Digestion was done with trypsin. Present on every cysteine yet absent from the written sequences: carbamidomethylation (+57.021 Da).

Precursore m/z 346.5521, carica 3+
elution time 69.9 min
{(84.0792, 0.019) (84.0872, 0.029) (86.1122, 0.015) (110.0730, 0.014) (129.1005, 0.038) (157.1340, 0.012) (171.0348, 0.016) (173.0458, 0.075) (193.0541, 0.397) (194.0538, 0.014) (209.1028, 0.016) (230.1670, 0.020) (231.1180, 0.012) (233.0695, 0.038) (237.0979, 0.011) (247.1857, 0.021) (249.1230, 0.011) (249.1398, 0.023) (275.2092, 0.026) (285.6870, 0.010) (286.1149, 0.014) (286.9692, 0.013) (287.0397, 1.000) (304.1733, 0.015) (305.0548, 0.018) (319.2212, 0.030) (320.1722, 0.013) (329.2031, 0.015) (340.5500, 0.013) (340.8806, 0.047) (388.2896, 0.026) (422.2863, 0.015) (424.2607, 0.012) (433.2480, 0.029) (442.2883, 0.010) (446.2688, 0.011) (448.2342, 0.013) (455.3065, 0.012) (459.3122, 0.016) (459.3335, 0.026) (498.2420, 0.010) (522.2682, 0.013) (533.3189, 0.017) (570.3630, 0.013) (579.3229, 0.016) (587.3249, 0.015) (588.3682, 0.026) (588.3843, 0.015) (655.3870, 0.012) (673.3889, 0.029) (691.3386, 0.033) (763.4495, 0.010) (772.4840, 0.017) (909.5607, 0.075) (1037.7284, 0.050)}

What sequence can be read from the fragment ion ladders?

For the precursor at m/z 346.5521 in charge state 3+, the neutral mass is 1036.634 Da.

From the C-terminus, the y series, with water plus one proton (19.018) as its origin:
y2 275.2092: +256.1914 = maybe K + K
y3 388.2896: +113.0804 = L/I
y4 459.3335: +71.0439 = A
y5 588.3682: +129.0347 = E
y7 772.4840: +184.1158 = possibly A + L/I (order not shown)
y8 909.5607: +137.0767 = H
From the final y ion to the whole peptide (MH+): 128.08 = K

b series (read from the N-terminus; start 1.007, a proton):
b? 579.3229: +578.3156 = a stretch of undetermined residues
b? 763.4495: +184.1266 = possibly A + L/I (order not shown)
Subtracting water and the last b ion from MH+: 256.18 = maybe K + K

From these steps alone: KH<gap 184.1158>EAL<gap 256.1914>. I and L are not distinguished.

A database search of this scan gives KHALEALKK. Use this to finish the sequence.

AL accounts for the 184.1158 gap (calc. 184.121).
KK accounts for the 256.1914 gap (calc. 256.190).
Calculated mass 1036.639 Da; observed 1036.634 Da.

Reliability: 0.99
Peaks accounted for: y8 (909.5607); p-NH3^3+ (340.8806); y1-H2O (129.1005); b4-NH3 (433.2480); y4 (459.3335); y2 (275.2092); y3 (388.2896); y5 (588.3682); y4^2+ (230.1670); K-NH3 immonium (84.0792); y7 (772.4840); b5 (579.3229); H immonium (110.0730); b3-NH3 (320.1722); y5-H2O (570.3630); p-H2O^3+ (340.5500); b8^2+ (446.2688); y5-H2O^2+ (285.6870); b7 (763.4495)